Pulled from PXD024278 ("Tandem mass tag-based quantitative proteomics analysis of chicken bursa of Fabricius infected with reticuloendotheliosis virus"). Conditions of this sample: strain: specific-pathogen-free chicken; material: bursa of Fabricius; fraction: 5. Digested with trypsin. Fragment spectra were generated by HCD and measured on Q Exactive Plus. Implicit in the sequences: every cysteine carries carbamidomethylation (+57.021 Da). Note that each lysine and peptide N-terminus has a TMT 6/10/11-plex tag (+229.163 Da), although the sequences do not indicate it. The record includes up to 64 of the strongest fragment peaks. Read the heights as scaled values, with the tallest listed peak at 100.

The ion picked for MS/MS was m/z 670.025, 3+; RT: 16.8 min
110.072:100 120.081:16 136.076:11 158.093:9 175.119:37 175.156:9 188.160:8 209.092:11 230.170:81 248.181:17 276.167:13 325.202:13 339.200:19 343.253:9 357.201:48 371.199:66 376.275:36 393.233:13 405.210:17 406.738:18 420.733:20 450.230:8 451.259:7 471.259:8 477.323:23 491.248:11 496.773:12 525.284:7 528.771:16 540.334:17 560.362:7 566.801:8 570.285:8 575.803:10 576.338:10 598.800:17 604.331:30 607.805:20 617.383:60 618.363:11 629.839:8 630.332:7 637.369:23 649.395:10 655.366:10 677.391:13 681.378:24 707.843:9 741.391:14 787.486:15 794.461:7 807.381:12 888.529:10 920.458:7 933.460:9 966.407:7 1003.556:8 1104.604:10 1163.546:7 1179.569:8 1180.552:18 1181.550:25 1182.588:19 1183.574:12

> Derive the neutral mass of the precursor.
M = (m/z − 1.00728) × 3 = 2007.053 Da.

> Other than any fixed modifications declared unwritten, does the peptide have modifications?
Yes, it is modified: oxidation on M2 and oxidation on M12.

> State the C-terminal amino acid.
Lysine (K)

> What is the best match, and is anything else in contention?
1. NM[+15.9949]LHVTDTGIGM[+15.9949]TK - high, 99%

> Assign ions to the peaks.
376.275	y1
477.323	y2
681.378	y4
794.461	y5
491.248	b2
604.331	b3
741.391	b4
371.199	b4²⁺
420.733	b5²⁺
471.259	b6²⁺
528.771	b7²⁺
607.805	b9²⁺
560.362	y3-CH4SO
617.383	y4-CH4SO
787.486	y6-CH4SO
888.529	y7-CH4SO
1003.556	y8-CH4SO
1104.604	y9-CH4SO
575.803	y9-H2O²⁺
540.334	b3-CH4SO
677.391	b4-CH4SO
570.285	b8-H2O²⁺
598.800	b9-H2O²⁺
576.338	a3
110.072	Imm-H
230.170	cleaved tag
Likely interfering peptide: YVYYDTER/2 at m/z 669.33, with y1 175.119, y3 405.210, b3 655.366, b5 933.460, b7 1163.546